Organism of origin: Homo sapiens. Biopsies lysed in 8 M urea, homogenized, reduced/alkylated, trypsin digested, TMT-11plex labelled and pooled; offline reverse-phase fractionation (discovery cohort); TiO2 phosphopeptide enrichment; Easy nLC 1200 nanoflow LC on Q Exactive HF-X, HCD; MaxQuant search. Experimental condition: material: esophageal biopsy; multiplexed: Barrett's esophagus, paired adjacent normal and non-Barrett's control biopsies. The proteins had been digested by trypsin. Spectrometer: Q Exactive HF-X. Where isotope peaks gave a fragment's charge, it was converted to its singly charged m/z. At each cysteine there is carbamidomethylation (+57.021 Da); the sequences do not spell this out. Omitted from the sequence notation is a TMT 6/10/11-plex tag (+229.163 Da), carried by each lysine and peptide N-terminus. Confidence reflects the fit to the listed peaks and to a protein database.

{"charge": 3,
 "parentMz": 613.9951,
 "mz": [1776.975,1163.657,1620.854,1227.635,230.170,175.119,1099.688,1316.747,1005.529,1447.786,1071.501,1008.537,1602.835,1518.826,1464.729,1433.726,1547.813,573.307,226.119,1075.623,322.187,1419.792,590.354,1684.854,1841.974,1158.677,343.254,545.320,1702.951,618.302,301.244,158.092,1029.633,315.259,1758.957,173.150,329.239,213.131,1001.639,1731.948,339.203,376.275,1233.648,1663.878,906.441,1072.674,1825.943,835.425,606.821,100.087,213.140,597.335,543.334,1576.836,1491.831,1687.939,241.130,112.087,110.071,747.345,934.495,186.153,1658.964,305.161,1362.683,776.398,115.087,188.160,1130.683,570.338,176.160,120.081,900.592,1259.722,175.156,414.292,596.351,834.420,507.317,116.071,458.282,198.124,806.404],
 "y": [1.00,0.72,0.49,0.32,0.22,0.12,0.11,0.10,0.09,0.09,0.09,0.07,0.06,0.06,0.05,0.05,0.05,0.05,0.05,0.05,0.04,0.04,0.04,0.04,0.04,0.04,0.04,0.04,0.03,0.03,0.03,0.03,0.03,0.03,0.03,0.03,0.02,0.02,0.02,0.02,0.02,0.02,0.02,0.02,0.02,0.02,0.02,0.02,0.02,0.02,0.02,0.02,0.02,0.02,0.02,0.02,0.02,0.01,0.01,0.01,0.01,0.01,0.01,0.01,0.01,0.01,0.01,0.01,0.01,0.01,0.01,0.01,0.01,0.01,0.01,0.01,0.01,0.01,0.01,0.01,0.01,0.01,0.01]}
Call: LAEKEETGMAM[Oxidation]R
Chance of being right: 60%
Not ruled out: LAEKEETGM[Oxidation]AMR (30%)
Localization is not certain.
Organism: Homo sapiens | Precursor neutral mass: 1838.963 Da
Fragment assignments for the leading candidate: intact tag = 230.170; y1 = 175.119; b8 = 1316.747; b9 = 1447.786; b10 = 1518.826; y11-CH4SO = 1433.726; a9 = 1419.792; b6 = 1158.677; b1 = 343.254; y6-CH4SO = 618.302; y1-NH3 = 158.092; b5 = 1029.633; a1 = 315.259; a5 = 1001.639; y9-CH4SO = 1233.648; b3 = 543.334; imm(R-NH3) = 112.087; y7-CH4SO = 747.345; y10-CH4SO = 1362.683; a6 = 1130.683; b4 = 900.592; b7 = 1259.722; b2 = 414.292